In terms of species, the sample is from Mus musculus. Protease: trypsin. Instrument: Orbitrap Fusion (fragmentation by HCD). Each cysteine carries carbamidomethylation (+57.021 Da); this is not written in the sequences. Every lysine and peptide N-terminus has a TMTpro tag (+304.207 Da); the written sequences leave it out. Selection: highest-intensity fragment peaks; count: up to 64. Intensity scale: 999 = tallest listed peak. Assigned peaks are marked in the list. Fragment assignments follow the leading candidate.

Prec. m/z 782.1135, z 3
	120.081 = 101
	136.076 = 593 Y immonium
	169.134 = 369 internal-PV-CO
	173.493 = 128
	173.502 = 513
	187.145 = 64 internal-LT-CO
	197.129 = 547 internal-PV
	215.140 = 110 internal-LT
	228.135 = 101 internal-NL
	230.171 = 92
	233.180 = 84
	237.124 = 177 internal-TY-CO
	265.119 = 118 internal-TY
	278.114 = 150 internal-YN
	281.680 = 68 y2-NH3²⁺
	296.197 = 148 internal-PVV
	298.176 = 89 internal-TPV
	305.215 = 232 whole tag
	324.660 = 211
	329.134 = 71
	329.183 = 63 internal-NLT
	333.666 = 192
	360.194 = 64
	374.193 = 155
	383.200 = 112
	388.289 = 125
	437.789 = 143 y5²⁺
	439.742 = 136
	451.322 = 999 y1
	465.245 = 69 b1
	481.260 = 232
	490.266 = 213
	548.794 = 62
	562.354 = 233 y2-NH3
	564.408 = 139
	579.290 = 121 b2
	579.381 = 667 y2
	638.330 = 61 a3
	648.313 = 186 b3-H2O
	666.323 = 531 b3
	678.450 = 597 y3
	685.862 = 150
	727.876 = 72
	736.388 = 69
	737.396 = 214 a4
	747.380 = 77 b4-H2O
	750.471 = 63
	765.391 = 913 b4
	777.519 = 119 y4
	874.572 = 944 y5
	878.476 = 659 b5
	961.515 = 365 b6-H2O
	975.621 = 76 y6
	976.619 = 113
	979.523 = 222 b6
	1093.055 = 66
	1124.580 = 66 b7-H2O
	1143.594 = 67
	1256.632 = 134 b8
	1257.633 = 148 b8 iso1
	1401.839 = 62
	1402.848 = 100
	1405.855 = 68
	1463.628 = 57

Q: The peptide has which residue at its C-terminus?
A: Lysine, written K.

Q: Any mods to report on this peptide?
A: The answer is no.

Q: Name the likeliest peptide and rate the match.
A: CNSVLTYNLTPVVQK
Conf.: firm, 99%

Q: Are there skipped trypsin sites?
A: Count: 0.

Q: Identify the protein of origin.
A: Lysosome-associated membrane glycoprotein 2 (Lamp2, P17047), residues 149 to 163.

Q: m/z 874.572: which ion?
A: m/z 874.572, ion y5, the last 5 residues (PVVQK), charge 1+.